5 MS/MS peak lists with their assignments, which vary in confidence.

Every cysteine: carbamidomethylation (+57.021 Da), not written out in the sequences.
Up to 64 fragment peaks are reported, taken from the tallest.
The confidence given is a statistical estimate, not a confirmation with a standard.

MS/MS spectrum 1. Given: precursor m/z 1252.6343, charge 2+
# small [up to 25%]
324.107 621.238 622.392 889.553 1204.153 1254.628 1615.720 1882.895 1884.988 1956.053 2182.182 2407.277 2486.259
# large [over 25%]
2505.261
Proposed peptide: RS[Phospho]PEAPQPVIAMEEPAVPAPLPK, 60%
Fragment annotation:
622.392 y6
889.553 y9
324.107 b2
621.238 b5
1615.720 b14
1882.895 b17

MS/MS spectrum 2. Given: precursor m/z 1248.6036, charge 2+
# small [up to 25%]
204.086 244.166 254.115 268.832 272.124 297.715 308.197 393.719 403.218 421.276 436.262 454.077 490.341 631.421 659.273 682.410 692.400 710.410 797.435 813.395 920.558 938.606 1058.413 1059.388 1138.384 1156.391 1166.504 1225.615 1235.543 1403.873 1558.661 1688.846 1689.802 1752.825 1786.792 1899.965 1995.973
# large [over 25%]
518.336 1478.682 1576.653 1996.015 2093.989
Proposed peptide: TSTLPPLPLPPLLPGDDDMDS[Phospho]PK, 60%
Fragment annotation:
244.166 y2
1156.391 y10
1576.653 y14
1786.792 y16
2093.989 y19
403.218 b4
710.410 b7
920.558 b9
1058.413 y10-H3PO4
1138.384 y10-H2O
1478.682 y14-H3PO4
1558.661 y14-H2O
1688.846 y16-H3PO4
1996.015 y19-H3PO4
272.124 b3-H2O
692.400 b7-H2O
682.410 a7
308.197 int LPP
518.336 int PPLPL
631.421 int PLPPLL

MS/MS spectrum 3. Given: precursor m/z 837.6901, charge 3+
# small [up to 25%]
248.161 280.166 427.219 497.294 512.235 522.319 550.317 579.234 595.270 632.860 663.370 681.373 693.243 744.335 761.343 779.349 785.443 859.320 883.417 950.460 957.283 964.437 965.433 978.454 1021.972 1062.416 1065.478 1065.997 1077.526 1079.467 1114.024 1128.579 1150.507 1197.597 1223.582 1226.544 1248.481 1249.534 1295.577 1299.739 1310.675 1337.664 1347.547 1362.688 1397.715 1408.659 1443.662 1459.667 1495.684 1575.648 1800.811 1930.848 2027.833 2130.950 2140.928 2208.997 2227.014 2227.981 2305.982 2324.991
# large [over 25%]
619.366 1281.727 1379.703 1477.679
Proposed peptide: DAPSLEEVEGHVADGSAT[Phospho]EMGTTK, 45% or DAPSLEEVEGHVADGS[Phospho]ATEMGTTK, 20% or DAPSLEEVEGHVADGSATEMGT[Phospho]TK, 20%
Too few site-determining ions to place the modification firmly.
Fragment annotation, assuming the first:
248.161 y2
1062.416 y10
1248.481 y12
1347.547 y13
2027.833 y19
2140.928 y20
2324.991 y22
964.437 y10-H3PO4
1079.467 y11-H3PO4
1150.507 y12-H3PO4
1443.662 y15-H3PO4
1800.811 y18-H3PO4
965.433 y19-H3PO4++
1021.972 y20-H3PO4++
1065.478 y21-H3PO4++
2227.014 y22-H3PO4
1114.024 y22-H3PO4++
595.270 b6-H2O

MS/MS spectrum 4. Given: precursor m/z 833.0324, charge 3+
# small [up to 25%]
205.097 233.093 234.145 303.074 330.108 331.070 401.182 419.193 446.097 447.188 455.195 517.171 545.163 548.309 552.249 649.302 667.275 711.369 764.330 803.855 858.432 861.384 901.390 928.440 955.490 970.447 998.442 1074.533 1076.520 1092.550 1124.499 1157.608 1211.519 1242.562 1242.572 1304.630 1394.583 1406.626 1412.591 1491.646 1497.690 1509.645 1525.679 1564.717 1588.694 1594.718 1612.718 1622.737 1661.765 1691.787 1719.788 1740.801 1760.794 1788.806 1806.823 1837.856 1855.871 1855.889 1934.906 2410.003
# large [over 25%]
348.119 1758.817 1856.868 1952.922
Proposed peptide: S[Phospho]YDVPPPPMEPDHPFYSNISK, 99%
Fragment annotation:
234.145 y2
548.309 y5
711.369 y6
858.432 y7
955.490 y8
1092.550 y9
1304.630 y11
1564.717 y13
1661.765 y14
1758.817 y15
1855.871 y16
928.440 y16++
1952.922 y17
331.070 b2
446.097 b3
545.163 b4
1074.533 y9-H2O
1740.801 y15-H2O
1837.856 y16-H2O
1934.906 y17-H2O
233.093 b2-H3PO4
348.119 b3-H3PO4
447.188 b4-H3PO4
303.074 a2
517.171 a4
455.195 int PPME
552.249 int PPPME
649.302 int PPPPME
667.275 int PPMEPD

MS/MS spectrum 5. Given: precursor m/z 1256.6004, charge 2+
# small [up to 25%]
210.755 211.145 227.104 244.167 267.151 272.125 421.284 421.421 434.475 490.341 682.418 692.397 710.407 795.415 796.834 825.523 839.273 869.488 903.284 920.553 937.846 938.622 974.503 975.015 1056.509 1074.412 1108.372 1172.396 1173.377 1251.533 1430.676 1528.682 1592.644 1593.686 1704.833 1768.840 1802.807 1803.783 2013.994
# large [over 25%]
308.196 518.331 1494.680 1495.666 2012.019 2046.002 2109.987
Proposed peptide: TSTLPPLPLPPLLPGDDDM[Oxidation]DS[Phospho]PK, 90%
Fragment annotation:
244.167 y2
903.284 y7
1172.396 y10
1592.644 y14
796.834 y14++
1802.807 y16
2109.987 y19
710.407 b7
920.553 b9
1074.412 y10-H3PO4
1494.680 y14-H3PO4
1704.833 y16-H3PO4
2012.019 y19-H3PO4
2046.002 y19-CH4SO
272.125 b3-H2O
692.397 b7-H2O
682.418 a7
211.145 int LP
308.196 int LPP
421.284 int LPPL

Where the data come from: Sample species: Homo sapiens. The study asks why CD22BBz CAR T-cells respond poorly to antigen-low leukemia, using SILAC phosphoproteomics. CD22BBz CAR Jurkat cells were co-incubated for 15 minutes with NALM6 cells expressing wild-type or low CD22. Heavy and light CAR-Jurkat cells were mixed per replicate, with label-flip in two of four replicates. Peptides were produced with trypsin as the protease. Source instrument: Q Exactive HF-X. The software merged each recognised isotope cluster into one peak at charge 1.